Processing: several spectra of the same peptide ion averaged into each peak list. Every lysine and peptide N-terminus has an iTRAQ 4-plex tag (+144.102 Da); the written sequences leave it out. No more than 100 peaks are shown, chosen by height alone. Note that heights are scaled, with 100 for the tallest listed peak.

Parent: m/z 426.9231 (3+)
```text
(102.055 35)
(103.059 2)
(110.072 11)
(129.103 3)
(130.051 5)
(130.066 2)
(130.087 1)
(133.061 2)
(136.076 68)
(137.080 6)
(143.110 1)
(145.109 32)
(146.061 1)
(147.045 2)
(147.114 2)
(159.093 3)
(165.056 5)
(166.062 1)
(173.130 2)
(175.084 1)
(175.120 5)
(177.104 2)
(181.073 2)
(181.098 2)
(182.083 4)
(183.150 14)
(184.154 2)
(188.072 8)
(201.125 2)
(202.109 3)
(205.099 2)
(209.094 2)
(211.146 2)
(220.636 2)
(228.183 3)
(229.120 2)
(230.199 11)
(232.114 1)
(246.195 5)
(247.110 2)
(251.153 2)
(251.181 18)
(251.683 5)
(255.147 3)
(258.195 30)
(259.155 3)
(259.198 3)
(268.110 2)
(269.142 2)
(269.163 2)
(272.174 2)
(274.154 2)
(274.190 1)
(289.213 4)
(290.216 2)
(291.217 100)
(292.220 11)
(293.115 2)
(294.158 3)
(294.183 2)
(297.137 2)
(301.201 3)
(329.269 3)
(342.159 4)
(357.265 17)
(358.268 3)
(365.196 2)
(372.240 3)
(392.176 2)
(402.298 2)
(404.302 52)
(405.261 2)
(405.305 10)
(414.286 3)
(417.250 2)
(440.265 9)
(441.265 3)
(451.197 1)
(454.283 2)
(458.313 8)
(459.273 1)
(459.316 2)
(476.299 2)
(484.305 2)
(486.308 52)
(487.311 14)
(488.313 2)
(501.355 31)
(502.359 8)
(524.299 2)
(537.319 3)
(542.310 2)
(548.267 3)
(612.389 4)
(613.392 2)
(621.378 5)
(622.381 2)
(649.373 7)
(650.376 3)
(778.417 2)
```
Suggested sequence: LVEYEPLK [99%]
Formula: C55[13C]6H99N11[15N]2O16; Calculated mass: 1277.7475 Da; Matched intensity: 77%; Bond coverage: 7 of 7
Annotated peaks:
- 102.06: imm. E
- 103.06: imm. E+i
- 136.08: imm. Y
- 137.08: imm. Y+i
- 145.11: tag ion
- 183.15: int(PL-CO)
- 184.15: int(PL-CO)+i
- 201.13: int(VE-CO)
- 211.15: int(PL)
- 229.12: int(VE)
- 230.20: a1
- 251.18: y3²⁺
- 251.68: y3²⁺+i
- 258.20: b1
- 259.20: b1+i
- 274.19: y1-NH3
- 291.22: y1
- 292.22: y1+i
- 293.12: int(EY)
- 329.27: a2
- 357.27: b2
- 358.27: b2+i
- 404.30: y2
- 405.31: y2+i
- 458.31: a3
- 459.32: a3+i
- 486.31: b3
- 487.31: b3+i
- 488.31: b3+2i
- 501.36: y3
- 502.36: y3+i
- 612.39: y4-H2O
- 613.39: y4-H2O+i
- 621.38: a4
- 622.38: a4+i
- 649.37: b4
- 650.38: b4+i
- 778.42: b5

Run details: Species: Plasmodium falciparum. The peptide ions were fragmented by HCD.